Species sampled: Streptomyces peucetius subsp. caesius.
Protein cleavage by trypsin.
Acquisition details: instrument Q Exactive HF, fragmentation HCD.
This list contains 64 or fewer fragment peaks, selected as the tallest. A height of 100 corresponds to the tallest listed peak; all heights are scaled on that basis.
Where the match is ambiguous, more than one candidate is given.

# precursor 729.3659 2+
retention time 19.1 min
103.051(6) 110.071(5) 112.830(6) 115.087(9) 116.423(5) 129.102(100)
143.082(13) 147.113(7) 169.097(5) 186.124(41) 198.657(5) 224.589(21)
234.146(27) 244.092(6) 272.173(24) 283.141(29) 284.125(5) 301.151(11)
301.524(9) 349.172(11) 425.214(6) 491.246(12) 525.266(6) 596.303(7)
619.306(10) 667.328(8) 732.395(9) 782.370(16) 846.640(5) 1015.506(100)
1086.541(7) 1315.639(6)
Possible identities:
* AADGKPADIQAADSK [almost certain]
Mass error: +1.0 ppm
Backbone bonds with an ion: 8 of 14
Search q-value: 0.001
Protein match: Small secreted protein (OGH68_20175, A0ABY6I969)
Observed mass: 1456.717 Da
Residues whose order the peaks leave open: D3-K5, P6-D8
Fragment ions:
103.051(6) [?] 110.071(5) [?] 112.830(6) [?] 115.087(9) [a2] 116.423(5) [?] 129.102(100) [y1-18]
143.082(13) [b2] 147.113(7) [y1] 169.097(5) [?] 186.124(41) [?] 198.657(5) [?] 224.589(21) [?]
234.146(27) [y2] 244.092(6) [int ADG] 272.173(24) [?] 283.141(29) [?] 284.125(5) [int PAD] 301.151(11) [int DGK]
301.524(9) [?] 349.172(11) [y3] 425.214(6) [b5-18] 491.246(12) [y5] 525.266(6) [int PADIQ] 596.303(7) [int PADIQA]
619.306(10) [y6] 667.328(8) [?] 732.395(9) [y7] 782.370(16) [?] 846.640(5) [?] 1015.506(100) [y10]
1086.541(7) [?] 1315.639(6) [?]